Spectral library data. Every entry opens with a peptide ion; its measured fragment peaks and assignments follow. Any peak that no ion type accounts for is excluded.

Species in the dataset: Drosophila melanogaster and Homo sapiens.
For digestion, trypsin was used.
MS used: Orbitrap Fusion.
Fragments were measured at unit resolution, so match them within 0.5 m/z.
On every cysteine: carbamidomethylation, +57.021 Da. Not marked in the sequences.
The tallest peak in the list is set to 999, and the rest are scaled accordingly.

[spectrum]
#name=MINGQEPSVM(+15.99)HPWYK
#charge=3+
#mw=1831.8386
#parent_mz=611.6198
129.11[352][y1-H2O] 136.11[211][imm Y] 147.13[156][y1]
217.14[999][a2] 245.11[160][b2] 310.15[123][y2]
429.10[137][b8^2] 439.25[120][y6^2] 580.80[339][y9^2]
593.25[316][y4] 594.20[120][y4 isotope] 636.36[125][y10-H2O^2]
730.29[125][y5] 795.01[160][y13^2] 1160.43[279][y9]
Chance of being right: 0.99